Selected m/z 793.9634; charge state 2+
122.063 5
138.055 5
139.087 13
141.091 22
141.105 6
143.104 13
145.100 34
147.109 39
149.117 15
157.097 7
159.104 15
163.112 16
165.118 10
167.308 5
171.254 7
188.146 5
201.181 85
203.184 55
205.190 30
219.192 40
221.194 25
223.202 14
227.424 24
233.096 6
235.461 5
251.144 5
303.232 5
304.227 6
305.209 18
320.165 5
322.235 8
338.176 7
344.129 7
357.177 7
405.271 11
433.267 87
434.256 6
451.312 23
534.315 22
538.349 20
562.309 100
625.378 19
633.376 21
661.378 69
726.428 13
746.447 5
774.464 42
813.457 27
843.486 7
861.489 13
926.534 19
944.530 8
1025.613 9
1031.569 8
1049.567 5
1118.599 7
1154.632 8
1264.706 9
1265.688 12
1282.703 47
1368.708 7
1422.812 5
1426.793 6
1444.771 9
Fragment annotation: 305.209: intact tag | 405.271: a1 | 433.267: b1 | 451.312: y1 | 534.315: a2 | 538.349: y2 | 562.309: b2 | 625.378: y3 | 633.376: a3 | 661.378: b3 | 726.428: y4 | 774.464: b4 | 813.457: y5 | 843.486: b5-H2O | 861.489: b5 | 926.534: y6 | 944.530: b6-H2O | 1025.613: y7 | 1031.569: b7-H2O | 1049.567: b7 | 1118.599: b8-H2O | 1154.632: y8
Candidates:
1. [iTRAQ8plex]-QEVISTSSK[iTRAQ8plex]: confident, 99%
Mass error: -0.9 ppm; Matched intensity: 46%; Backbone bonds with an ion: 8 of 8; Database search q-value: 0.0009; Observed mass: 1585.912 Da; Order not shown by the fragments: none

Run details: The sample comes from Capra hircus. Sample conditions: strain: Anhui white goat; material: ovary; itraq mix: prepubertal and pubertal ovaries. Cleaved with trypsin. Instrument used: Q Exactive HF.